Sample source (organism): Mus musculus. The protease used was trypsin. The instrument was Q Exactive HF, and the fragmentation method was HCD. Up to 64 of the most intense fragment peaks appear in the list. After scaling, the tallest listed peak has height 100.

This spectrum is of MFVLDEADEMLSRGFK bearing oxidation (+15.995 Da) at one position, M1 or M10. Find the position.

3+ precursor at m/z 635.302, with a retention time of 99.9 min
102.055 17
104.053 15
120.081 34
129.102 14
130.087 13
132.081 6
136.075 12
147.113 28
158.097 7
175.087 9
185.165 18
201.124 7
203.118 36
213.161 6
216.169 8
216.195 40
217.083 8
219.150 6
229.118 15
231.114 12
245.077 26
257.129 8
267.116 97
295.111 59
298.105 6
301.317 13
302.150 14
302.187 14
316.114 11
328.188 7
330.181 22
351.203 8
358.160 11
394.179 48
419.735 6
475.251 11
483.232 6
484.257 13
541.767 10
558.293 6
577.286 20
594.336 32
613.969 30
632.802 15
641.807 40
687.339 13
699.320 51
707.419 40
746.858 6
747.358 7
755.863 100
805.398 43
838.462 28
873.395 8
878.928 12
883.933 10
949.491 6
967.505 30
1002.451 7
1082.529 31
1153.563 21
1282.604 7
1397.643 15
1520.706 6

M1 carries the modification: M[Oxidation]FVLDEADEMLSRGFK. Looking at b(2) at 295.111, y(12)(2+) at 699.320 and y(13)(2+) at 755.863, the match is with M1, not with M10.

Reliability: 99%
Peaks accounted for: 755.863: y(13)(2+), 267.116: a(2), 295.111: b(2), 699.320: y(12)(2+), 394.179: b(3), 805.398: y(14)(2+), 641.807: y(11)(2+), 707.419: y(6), 120.081: immonium F, 594.336: y(5), 1082.529: y(9), 613.969: prec-CH4SO(3+), 967.505: y(8), 838.462: y(7), 147.113: y(1), 245.077: DE internal, 330.181: b(3)-CH4SO, 1153.563: y(10), 577.286: y(10)(2+), 185.165: VL-CO internal, 102.055: immonium E, 1397.643: y(12), 229.118: LD internal, 632.802: y(11)-H2O(2+), 104.053: immonium M, 129.102: y(1)-H2O, 484.257: y(8)(2+), 687.339: b(6)-CH4SO, 130.087: y(1)-NH3, 878.928: y(15)(2+), 231.114: b(2)-CH4SO, 316.114: DEA internal, 475.251: y(8)-H2O(2+), 358.160: LDE internal, 541.767: y(9)(2+), 351.203: y(3), 873.395: b(8)-CH4SO, 217.083: DE-CO internal, 328.188: VLD internal, 747.358: y(13)-H2O(2+) isotope, 201.124: LS internal, 1282.604: y(11), 419.735: y(7)(2+), 949.491: y(8)-H2O, 213.161: VL internal, 298.105: DEA-H2O internal, 558.293: b(5)-CH4SO, 746.858: y(13)-H2O(2+)